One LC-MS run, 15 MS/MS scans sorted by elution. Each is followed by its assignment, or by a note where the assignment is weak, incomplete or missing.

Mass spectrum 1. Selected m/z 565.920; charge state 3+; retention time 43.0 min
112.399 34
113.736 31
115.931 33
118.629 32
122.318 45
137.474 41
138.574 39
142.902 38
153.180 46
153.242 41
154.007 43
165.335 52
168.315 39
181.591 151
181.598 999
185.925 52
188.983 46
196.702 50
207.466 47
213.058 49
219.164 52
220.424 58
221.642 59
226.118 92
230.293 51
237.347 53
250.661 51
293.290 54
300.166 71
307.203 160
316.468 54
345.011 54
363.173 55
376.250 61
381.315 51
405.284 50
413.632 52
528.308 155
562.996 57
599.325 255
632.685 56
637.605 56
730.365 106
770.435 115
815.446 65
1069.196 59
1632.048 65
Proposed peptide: (tmtpro)-AS(ph)T(ph)IEMPQQAR
Conf.: 90%
Annotated peaks: y5 at 599.325; y5^2 at 300.166; y6 at 730.365; b1 at 376.250

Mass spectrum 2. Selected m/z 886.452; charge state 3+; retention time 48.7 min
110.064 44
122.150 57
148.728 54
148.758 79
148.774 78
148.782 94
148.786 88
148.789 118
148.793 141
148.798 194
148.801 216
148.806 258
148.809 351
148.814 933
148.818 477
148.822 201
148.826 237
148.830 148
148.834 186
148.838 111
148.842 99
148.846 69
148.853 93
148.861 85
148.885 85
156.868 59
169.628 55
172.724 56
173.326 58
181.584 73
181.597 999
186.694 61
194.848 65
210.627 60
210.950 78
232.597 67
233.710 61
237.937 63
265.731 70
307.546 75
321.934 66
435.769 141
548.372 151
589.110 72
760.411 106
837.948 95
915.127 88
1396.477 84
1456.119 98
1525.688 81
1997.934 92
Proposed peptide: (tmtpro)-ETPQPEGGPPS(ph)PAGTPPQPK(tmtpro)
Conf.: 25%
Not ruled out: (tmtpro)-ETPQPEGGPPSPAGT(ph)PPQPK(tmtpro) [25%]; (tmtpro)-ET(ph)PQPEGGPPSPAGTPPQPK(tmtpro) [10%]
Annotated peaks for the first candidate: y2 at 548.372; y5^2 at 435.769; b4 at 760.411

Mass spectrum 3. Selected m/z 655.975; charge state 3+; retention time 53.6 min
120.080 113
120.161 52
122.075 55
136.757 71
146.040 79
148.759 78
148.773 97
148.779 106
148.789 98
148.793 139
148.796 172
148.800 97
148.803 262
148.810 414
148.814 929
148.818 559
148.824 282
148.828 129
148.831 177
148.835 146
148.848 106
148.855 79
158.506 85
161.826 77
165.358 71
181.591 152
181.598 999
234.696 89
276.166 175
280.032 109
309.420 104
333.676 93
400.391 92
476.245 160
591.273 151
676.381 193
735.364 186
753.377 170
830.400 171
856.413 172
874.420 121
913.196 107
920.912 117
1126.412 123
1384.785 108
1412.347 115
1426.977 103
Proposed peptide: (tmtpro)-M(ox)VDSLQTS(ph)LDAETR
Conf.: 55%
Not ruled out: (tmtpro)-M(ox)VDSLQT(ph)SLDAETR [30%]
Annotated peaks for the first candidate: y2 at 276.166; y4 at 476.245; y5 at 591.273; b4 at 753.377; y8-H3PO4 at 874.420; b4-H2O at 735.364

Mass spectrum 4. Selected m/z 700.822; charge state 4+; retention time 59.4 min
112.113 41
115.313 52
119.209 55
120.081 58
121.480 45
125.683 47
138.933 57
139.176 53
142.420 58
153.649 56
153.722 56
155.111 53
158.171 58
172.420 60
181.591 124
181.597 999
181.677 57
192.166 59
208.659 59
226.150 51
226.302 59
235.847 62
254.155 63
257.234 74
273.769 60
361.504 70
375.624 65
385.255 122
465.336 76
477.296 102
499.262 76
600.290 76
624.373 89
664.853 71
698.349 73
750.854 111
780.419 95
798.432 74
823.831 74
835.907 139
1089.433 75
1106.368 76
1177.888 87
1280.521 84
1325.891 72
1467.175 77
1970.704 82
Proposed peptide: (tmtpro)-ATFSSM(ox)SGLDSVSDSGEGRGS(ph)PLR
Conf.: 75%
Not ruled out: (tmtpro)-ATFSSM(ox)SGLDSVSDS(ph)GEGRGSPLR [15%]
Annotated peaks for the first candidate: y3 at 385.255; b2 at 477.296; b3 at 624.373; b5 at 798.432; y10-H3PO4^2 at 499.262; y12-NH3 at 1280.521; y12-H3PO4^2 at 600.290; y15-H3PO4^2 at 750.854; y17-H3PO4^2 at 835.907; b5-H2O at 780.419; imm F at 120.081

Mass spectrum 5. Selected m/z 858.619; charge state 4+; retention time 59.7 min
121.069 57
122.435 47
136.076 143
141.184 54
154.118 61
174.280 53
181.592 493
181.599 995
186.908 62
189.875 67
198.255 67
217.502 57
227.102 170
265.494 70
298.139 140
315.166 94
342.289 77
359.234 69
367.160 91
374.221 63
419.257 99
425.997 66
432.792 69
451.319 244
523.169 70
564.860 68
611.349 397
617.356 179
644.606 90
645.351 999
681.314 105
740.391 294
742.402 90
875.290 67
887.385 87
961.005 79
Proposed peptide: (tmtpro)-GGPEPPASSEM(ox)DDNSLS(ph)PEAC(cam)YEC(cam)K(tmtpro)
Conf.: 30%
Not ruled out: (tmtpro)-GGPEPPAS(ph)SEM(ox)DDNSLSPEAC(cam)YEC(cam)K(tmtpro) [20%]; (tmtpro)-GGPEPPASS(ph)EM(ox)DDNSLSPEAC(cam)YEC(cam)K(tmtpro) [15%]; (tmtpro)-GGPEPPASSEM(ox)DDNSLSPEAC(cam)Y(ph)EC(cam)K(tmtpro) [15%]
Annotated peaks for the first candidate: y1 at 451.319; y2 at 611.349; y3 at 740.391; b2 at 419.257; b4 at 645.351; b5 at 742.402; a4 at 617.356; PEA internal at 298.139; NSL internal at 315.166; imm Y at 136.076

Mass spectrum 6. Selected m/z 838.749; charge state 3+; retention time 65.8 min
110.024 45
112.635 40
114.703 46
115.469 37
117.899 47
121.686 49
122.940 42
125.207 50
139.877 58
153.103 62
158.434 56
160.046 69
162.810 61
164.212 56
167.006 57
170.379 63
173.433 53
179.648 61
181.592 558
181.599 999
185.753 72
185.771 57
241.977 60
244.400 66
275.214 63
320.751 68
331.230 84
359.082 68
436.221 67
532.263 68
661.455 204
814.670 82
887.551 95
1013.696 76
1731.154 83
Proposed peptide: (tmtpro)-GGYS(ph)PQEGGDPPTPEPLK(tmtpro)
Conf.: 40%
Not ruled out: (tmtpro)-GGY(ph)SPQEGGDPPTPEPLK(tmtpro) [20%]
Annotated peaks for the first candidate: y3 at 661.455; y3^2 at 331.230; y5 at 887.551

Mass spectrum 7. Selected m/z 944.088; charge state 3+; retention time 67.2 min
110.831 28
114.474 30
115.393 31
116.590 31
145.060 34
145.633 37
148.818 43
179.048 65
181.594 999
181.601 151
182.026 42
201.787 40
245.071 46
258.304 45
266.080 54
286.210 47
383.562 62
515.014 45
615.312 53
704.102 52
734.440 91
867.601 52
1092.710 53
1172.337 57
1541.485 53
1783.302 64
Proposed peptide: (tmtpro)-TLSQSSESGTLPS(ph)GPPGHTMEVSC(cam)
Conf.: 15%
Not ruled out: (tmtpro)-TLSQS(ph)SESGTLPSGPPGHTMEVSC(cam) [10%]; (tmtpro)-TLSQSS(ph)ESGTLPSGPPGHTMEVSC(cam) [10%]; (tmtpro)-TLSQSSESGTLPSGPPGHT(ph)MEVSC(cam) [10%]
Annotated peaks for the first candidate: y1 at 179.048; y2 at 266.080; b4 at 734.440

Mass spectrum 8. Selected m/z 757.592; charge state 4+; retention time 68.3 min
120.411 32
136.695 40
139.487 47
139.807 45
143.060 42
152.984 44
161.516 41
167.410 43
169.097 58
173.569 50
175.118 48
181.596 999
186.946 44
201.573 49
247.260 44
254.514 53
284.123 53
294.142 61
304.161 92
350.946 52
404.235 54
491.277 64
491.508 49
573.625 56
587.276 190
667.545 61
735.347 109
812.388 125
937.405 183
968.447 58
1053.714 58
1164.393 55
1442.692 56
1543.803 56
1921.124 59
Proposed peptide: (tmtpro)-GEEDSDVSLAPAVQQMSS(ph)PQPADER
Conf.: 70%
Not ruled out: (tmtpro)-GEEDSDVSLAPAVQQMS(ph)SPQPADER [15%]
Annotated peaks for the first candidate: y1 at 175.118; y2 at 304.161; y5 at 587.276; y5^2 at 294.142; y7 at 812.388; b2 at 491.277; b4 at 735.347; b6 at 937.405; y9-H3PO4 at 968.447; PAD internal at 284.123

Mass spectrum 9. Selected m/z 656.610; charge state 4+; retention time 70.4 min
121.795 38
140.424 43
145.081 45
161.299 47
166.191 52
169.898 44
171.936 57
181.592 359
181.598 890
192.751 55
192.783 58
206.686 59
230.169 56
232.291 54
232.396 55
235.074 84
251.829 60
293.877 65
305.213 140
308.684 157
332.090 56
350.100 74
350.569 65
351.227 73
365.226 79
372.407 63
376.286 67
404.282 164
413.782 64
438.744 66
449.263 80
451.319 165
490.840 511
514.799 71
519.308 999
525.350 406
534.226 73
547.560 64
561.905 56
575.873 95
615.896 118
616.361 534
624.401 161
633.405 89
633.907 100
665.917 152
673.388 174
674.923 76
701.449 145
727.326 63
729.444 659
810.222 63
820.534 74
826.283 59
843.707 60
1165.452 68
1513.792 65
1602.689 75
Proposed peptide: (tmtpro)-VDPIM(ox)SDVTPTS(ph)PK(tmtpro)K(tmtpro)
Conf.: 98%
Annotated peaks: y1 at 451.319; y3^2 at 490.840; y6^2 at 673.388; y6^3 at 449.263; b1 at 404.282; b2 at 519.308; b3 at 616.361; b4 at 729.444; y4-H3PO4^2 at 525.350; y5-H3PO4^2 at 575.873; y6-H3PO4^2 at 624.401; y7-H3PO4^2 at 674.923; a1 at 376.286; a4 at 701.449; M(ox)S internal at 235.074; M(ox)SD-H2O internal at 332.090; M(ox)SD internal at 350.100; cleaved tag at 305.213

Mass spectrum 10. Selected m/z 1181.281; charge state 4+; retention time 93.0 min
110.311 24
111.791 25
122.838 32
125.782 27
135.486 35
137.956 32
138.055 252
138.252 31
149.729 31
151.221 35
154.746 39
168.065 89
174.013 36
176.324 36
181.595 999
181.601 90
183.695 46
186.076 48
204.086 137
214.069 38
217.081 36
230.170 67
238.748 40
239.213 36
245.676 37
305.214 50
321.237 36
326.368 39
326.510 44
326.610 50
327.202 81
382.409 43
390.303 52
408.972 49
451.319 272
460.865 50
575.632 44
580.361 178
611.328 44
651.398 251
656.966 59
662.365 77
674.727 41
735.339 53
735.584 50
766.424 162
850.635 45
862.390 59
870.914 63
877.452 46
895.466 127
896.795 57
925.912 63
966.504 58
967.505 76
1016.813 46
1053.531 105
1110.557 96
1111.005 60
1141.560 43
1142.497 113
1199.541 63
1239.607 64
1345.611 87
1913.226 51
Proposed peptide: (tmtpro)-LEDQM(ox)QEDREEGS(ph)FTEGLSEASLPSGLM(ox)EGSAEDAEK(tmtpro)
Conf.: 40%
Not ruled out: (tmtpro)-LEDQM(ox)QEDREEGSFT(ph)EGLSEASLPSGLM(ox)EGSAEDAEK(tmtpro) [25%]; (tmtpro)-LEDQM(ox)QEDREEGSFTEGLSEAS(ph)LPSGLM(ox)EGSAEDAEK(tmtpro) [10%]; (tmtpro)-LEDQM(ox)QEDREEGSFTEGLS(ph)EASLPSGLM(ox)EGSAEDAEK(tmtpro) [10%]
Annotated peaks for the first candidate: y1 at 451.319; y2 at 580.361; y3 at 651.398; y4 at 766.424; y5 at 895.466; y6 at 966.504; y7 at 1053.531; y8 at 1110.557; y9 at 1239.607; y14^2 at 870.914; b3 at 662.365; b11^2 at 862.390; y5-H2O at 877.452; b17-H3PO4^2 at 1142.497; a1 at 390.303; cleaved tag at 305.214

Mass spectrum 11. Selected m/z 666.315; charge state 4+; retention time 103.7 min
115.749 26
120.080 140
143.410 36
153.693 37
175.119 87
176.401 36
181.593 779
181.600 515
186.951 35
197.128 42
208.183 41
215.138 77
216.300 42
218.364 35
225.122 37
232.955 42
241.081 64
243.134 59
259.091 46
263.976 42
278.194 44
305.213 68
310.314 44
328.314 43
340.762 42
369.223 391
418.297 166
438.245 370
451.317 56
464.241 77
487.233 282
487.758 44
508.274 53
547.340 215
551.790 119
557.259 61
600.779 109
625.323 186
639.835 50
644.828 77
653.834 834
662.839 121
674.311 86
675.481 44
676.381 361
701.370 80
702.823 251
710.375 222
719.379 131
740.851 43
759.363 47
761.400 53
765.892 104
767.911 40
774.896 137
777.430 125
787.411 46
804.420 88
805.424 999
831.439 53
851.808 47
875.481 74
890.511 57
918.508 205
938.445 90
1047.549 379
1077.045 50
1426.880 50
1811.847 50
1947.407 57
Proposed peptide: (tmtpro)-LEEELELGFSAS(ph)PPSRS(ph)PPR
Conf.: 60%
Not ruled out: (tmtpro)-LEEELELGFSAS(ph)PPS(ph)RSPPR [35%]
Annotated peaks for the first candidate: y1 at 175.119; y3 at 369.223; y8^2 at 487.233; b1 at 418.297; b2 at 547.340; b3 at 676.381; b4 at 805.424; b5 at 918.508; b6 at 1047.549; y4-H3PO4 at 438.245; y5-H2O at 674.311; y8-H3PO4 at 875.481; y10-H3PO4^2 at 557.259; y11-H3PO4^2 at 600.779; y13-H3PO4^2 at 702.823; y14-H3PO4^2 at 759.363; b4-H2O at 787.411; a4 at 777.430; a5 at 890.511; EL-CO internal at 215.138; EL-H2O internal at 225.122; EE-H2O internal at 241.081; EL internal at 243.134; EE internal at 259.091; imm F at 120.080; cleaved tag at 305.213

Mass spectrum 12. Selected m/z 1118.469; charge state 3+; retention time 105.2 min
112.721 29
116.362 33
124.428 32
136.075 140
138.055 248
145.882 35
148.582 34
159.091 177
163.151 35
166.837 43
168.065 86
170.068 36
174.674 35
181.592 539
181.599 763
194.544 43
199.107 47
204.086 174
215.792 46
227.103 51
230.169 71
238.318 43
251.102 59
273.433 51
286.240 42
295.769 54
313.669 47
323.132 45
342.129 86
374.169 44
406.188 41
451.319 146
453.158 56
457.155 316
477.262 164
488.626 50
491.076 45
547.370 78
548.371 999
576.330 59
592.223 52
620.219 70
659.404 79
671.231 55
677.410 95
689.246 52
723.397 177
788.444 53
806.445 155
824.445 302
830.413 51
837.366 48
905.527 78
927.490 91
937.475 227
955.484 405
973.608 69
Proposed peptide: (tmtpro)-GDVFTMPEDDYWS(ph)YDY(ph)VEEPK(tmtpro)
Conf.: 30%
Not ruled out: (tmtpro)-GDVFTMPEDDY(ph)WS(ph)YDYVEEPK(tmtpro) [20%]; (tmtpro)-GDVFTMPEDDYWS(ph)Y(ph)DYVEEPK(tmtpro) [15%]; (tmtpro)-GDVFTMPEDDYWSY(ph)DY(ph)VEEPK(tmtpro) [10%]
Annotated peaks for the first candidate: y1 at 451.319; y2 at 548.371; y3 at 677.410; y5 at 905.527; b2 at 477.262; b3 at 576.330; b4 at 723.397; b5 at 824.445; b6 at 955.484; y3-H2O at 659.404; y4-H2O at 788.444; b6-H2O at 937.475; a6 at 927.490; PE-CO internal at 199.107; PE internal at 227.103; PED internal at 342.129; PEDD internal at 457.155; PEDDY internal at 620.219; imm Y at 136.075; imm W at 159.091

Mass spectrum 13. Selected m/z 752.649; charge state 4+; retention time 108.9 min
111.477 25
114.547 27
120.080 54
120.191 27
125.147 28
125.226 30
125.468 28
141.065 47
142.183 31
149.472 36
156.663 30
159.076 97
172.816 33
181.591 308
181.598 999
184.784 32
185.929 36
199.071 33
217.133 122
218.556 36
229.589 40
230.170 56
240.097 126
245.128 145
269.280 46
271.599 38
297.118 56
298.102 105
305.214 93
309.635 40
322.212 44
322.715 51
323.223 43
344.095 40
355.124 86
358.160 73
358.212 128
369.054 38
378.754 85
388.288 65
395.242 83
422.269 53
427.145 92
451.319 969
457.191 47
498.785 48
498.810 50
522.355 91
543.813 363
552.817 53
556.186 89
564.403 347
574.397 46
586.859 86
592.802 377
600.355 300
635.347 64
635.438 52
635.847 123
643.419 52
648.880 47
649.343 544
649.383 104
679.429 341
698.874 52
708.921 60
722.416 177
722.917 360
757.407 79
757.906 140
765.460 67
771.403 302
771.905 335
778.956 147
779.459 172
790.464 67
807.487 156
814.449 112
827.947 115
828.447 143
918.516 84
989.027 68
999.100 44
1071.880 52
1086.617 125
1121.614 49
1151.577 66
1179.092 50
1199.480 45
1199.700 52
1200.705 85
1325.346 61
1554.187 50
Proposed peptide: (tmtpro)-RLS(ph)LSQDLPFLMTGEQQDLK(tmtpro)
Conf.: 98%
Annotated peaks: y1 at 451.319; y2 at 564.403; y3 at 679.429; y4 at 807.487; y7 at 1121.614; b2 at 574.397; b7^2 at 592.802; b8^2 at 649.343; b10^2 at 771.403; b11^2 at 827.947; y4-NH3 at 790.464; y4-H2O^2 at 395.242; y5-NH3 at 918.516; b3-H3PO4 at 643.419; b3-H3PO4^2 at 322.212; b4-H3PO4^2 at 378.754; b5-H3PO4^2 at 422.269; b7-H3PO4 at 1086.617; b7-H3PO4^2 at 543.813; b8-H3PO4 at 1199.700; b8-H3PO4^2 at 600.355; b9-H3PO4^2 at 648.880; b10-H3PO4^2 at 722.416; b11-H3PO4^2 at 778.956; TG-H2O internal at 141.065; TG internal at 159.076; PF-CO internal at 217.133; PF internal at 245.128; LPF internal at 358.212; imm F at 120.080; cleaved tag at 305.214; b10^2 isotope at 771.905; b11-H3PO4^2 isotope at 779.459; b11^2 isotope at 828.447

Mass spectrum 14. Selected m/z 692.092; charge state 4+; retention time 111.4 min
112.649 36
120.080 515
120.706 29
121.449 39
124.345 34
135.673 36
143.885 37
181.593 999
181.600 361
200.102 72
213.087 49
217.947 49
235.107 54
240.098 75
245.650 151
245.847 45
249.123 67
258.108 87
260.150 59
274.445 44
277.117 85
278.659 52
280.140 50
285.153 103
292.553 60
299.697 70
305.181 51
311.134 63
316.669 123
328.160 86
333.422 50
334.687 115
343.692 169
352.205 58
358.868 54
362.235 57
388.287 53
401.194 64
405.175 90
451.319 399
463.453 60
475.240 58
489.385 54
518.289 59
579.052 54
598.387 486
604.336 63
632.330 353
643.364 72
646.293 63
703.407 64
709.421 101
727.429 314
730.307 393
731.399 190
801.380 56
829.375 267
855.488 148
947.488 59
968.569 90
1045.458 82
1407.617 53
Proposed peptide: (tmtpro)-GS(ph)SNVFSMFEQAQIQEFK(tmtpro)
Conf.: 55%
Not ruled out: (tmtpro)-GSS(ph)NVFSMFEQAQIQEFK(tmtpro) [40%]
Annotated peaks for the first candidate: y1 at 451.319; y2 at 598.387; y2^2 at 299.697; y3 at 727.429; y4 at 855.488; y5 at 968.569; b1 at 362.235; b4 at 730.307; b5 at 829.375; y3-H2O at 709.421; b3-H3PO4 at 518.289; b4-H3PO4 at 632.330; b5-H3PO4 at 731.399; b7-H2O at 1045.458; a5 at 801.380; QA internal at 200.102; FS internal at 235.107; EQ-H2O internal at 240.098; FE-CO internal at 249.123; EQ internal at 258.108; FE internal at 277.117; QAQ internal at 328.160; FEQ internal at 405.175; imm F at 120.080

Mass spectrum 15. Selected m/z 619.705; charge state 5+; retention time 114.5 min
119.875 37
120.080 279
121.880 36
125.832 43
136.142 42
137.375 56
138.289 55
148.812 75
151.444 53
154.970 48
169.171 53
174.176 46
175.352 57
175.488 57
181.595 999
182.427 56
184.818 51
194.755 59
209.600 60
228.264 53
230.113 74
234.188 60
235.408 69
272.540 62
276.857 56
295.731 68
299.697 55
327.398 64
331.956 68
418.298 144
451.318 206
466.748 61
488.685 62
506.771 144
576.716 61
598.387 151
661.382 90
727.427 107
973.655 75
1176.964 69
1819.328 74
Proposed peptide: (tmtpro)-IEGGS(ph)SNVFSMFEQTQIQEFK(tmtpro)
Conf.: 30%
Not ruled out: (tmtpro)-IEGGSS(ph)NVFSMFEQTQIQEFK(tmtpro) [30%]; (tmtpro)-IEGGSSNVFS(ph)MFEQTQIQEFK(tmtpro) [15%]; (tmtpro)-IEGGSSNVFSMFEQT(ph)QIQEFK(tmtpro) [10%]
Annotated peaks for the first candidate: y1 at 451.318; y2 at 598.387; y2^2 at 299.697; y3 at 727.427; b1 at 418.298; b4 at 661.382; imm F at 120.080

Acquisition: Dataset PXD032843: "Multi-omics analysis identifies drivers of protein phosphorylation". The sample material stems from Mus musculus. Recorded for this sample: strain: Collaborative Cross strains (mixed in multiplex); material: heart; treatment: fasted 6 hours; extract: Fe-NTA phosphopeptide enrichment; multiplexed samples: male and female mice of 58 Collaborative Cross strains plus pooled reference. Peptides were produced with trypsin as the protease. MS2 fragmentation method: HCD.